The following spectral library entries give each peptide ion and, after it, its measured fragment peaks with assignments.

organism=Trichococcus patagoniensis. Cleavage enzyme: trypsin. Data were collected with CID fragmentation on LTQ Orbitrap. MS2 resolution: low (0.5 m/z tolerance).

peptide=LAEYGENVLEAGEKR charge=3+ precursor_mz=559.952
184.9 9 "b2+"
303.3 4
314.0 5 "b3+"
389.5 5
450.5 3
451.2 3 "y8++"
477.0 4 "b4+"
487.5 11
492.6 5
498.7 5
508.3 4 "y9++"
510.9 4
524.4 3
538.2 2
541.9 5
543.0 6
551.1 5
601.2 29 "y11++"
601.9 15
603.2 2
608.4 3
650.2 3
681.7 3
683.0 70 "y12++"
684.0 4
730.3 16
731.0 6
738.1 5
738.8 11 "y13-NH3++ or y13-H2O++"
744.9 3
747.2 97
747.9 100 "y13++"
748.5 6
749.5 3
778.5 4
782.4 3
783.0 47 "y14++"
900.4 13
901.2 5
973.3 3
ID confidence: 0.99

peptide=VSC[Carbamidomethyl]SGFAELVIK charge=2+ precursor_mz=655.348
328.5 6
329.3 9
359.1 6 "y3+"
433.9 10 "b4+"
449.0 8
472.2 18 "y4+"
491.1 7 "b5+"
520.9 9
562.3 100 "y10++"
563.9 10
591.7 12
596.8 6
600.8 50
601.8 9
605.8 29 "y11++"
610.5 6
620.1 10 "b6-H2O+"
637.4 26
638.2 14
646.4 17 "p-H2O++"
672.2 33 "y6+"
691.0 9 "b7-H2O+"
708.8 17 "b7+"
782.1 8
786.0 7
819.5 21 "y7+"
837.7 7
876.4 54 "y8+"
932.8 7
934.4 6
941.4 9
951.2 24 "b9+"
963.2 76 "y9+"
963.9 8
1021.9 6
1050.1 24 "b10+"
1123.2 23 "y10+"
1124.1 7 "y10+ isotope"
1163.2 26 "b11+"
1210.2 9 "y11+"
ID confidence: 0.99